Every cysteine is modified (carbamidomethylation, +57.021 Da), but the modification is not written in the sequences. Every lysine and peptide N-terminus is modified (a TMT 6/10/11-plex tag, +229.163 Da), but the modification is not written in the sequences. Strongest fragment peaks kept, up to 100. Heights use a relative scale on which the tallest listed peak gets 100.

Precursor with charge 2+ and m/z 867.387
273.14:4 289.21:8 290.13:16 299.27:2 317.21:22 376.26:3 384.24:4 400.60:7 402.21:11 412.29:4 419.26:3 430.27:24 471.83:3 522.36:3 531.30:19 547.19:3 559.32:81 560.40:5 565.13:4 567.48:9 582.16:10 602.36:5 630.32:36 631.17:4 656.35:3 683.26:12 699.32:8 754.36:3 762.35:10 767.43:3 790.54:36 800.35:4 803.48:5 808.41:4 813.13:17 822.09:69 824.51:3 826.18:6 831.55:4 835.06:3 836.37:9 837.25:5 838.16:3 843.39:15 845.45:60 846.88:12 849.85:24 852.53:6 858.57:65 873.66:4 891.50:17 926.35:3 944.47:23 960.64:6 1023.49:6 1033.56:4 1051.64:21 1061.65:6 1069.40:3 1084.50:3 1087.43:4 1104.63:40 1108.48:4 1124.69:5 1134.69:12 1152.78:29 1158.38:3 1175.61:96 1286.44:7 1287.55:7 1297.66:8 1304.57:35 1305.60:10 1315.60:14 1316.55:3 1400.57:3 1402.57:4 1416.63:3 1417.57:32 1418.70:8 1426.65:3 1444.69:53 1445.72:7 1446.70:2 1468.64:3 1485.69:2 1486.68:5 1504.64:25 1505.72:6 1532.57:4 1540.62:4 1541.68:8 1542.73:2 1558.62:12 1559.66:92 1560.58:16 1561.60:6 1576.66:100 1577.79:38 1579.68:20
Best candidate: SLEACTCTYEDR
Conf.: almost certain, 99%
Competing matches: none in contention
Modifications: only the fixed ones | Molecular formula: C67[13C]4H113N18[15N]O27S2 | Calculated monoisotopic mass: 1732.7599 Da | Backbone bonds with an ion: 11 of 11 | Peptide ends: one end was not made by the enzyme | Stretches of unproven order: none
Annotated peaks:
273.14 → y2-NH3
289.21 → a1
290.13 → y2
317.21 → b1
402.21 → a2 or y3-NH3
412.29 → b2-H2O
419.26 → y3
430.27 → b2
531.30 → a3
559.32 → b3
560.40 → b3 isotope
582.16 → y4
602.36 → a4
630.32 → b4
631.17 → b4 isotope
683.26 → y5
762.35 → a5
790.54 → b5
843.39 → y6
858.57 → prec-H2O++
891.50 → b6
926.35 → y7-H2O
944.47 → y7
1033.56 → b7-H2O
1051.64 → b7
1087.43 → y8-NH3
1104.63 → y8
1134.69 → b8-H2O
1152.78 → b8
1158.38 → y9-NH3
1175.61 → y9
1286.44 → y10-H2O
1297.66 → b9-H2O
1304.57 → y10
1305.60 → y10 isotope
1315.60 → b9
1316.55 → b9 isotope
1400.57 → y11-NH3
1417.57 → y11
1418.70 → y11 isotope
1426.65 → b10-H2O
1444.69 → b10
1445.72 → b10 isotope
1541.68 → b11-H2O
1542.73 → b11-H2O isotope
1559.66 → b11
1560.58 → b11 isotope

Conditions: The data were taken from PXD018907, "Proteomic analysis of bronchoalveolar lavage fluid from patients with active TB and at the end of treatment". The origin of the sample is Homo sapiens. Exploratory study of the host proteome in bronchoalveolar lavage fluid supernatant from tuberculosis patients, comparing active pretreatment TB cases with clinically cured patients at the end of standard 6-month therapy (one of whom later relapsed). All ten patient samples were multiplexed in a single TMT 10-plex set and fractionated into 10 fractions before LC-MS. Recorded for this sample: material: bronchoalveolar lavage fluid supernatant; mixed groups: active TB pretreatment and end of treatment in one TMT set; extract: albumin and IgG depleted, C18 StageTip fractionated peptides; fraction: fraction 1. Protease: trypsin. Run on Orbitrap Fusion Lumos, fragmented with CID. Low-resolution MS/MS; allow 0.5 m/z on fragment masses.